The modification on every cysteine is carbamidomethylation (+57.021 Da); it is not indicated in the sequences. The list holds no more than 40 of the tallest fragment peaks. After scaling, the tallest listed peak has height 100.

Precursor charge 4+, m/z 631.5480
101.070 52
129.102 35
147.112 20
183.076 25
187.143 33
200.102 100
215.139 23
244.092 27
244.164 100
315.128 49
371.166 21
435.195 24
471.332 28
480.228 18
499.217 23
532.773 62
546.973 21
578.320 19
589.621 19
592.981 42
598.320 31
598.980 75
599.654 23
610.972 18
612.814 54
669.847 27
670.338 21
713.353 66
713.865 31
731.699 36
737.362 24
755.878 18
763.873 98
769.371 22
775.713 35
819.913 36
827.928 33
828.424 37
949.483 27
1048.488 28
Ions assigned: 147.112 is y1 +K; 244.164 is y2 +P; 471.332 is y4 +VK; 612.814 is y11++; 713.353 is y13++ +SN; 763.873 is y14++ +T; 200.102 is b2 +AQ; 315.128 is b3 +D; 499.217 is b5 +PS; 129.102 is y1-H2O; 183.076 is b2-NH3; 371.166 is internal QNQ; 101.070 is Imm-Q
Matches: {"AQDPSQNQQTSNPTHSSEDVKPK": 0.90}
Modifications: none | Calculated monoisotopic mass: 2522.1633 Da | Error: -0.2 ppm | Explained intensity: 45% | Bonds covered: 9 of 22 | Source protein: LIM and calponin homology domains-containing protein 1 (LIMCH1, Q9UPQ0) | Protein positions: 937-959 | Taxon: Homo sapiens | Neutral mass: 2522.163 Da

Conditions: The specimen is from Homo sapiens. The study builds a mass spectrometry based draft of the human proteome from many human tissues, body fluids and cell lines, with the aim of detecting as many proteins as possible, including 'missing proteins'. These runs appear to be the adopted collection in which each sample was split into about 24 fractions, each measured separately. The peptide ions were fragmented by HCD.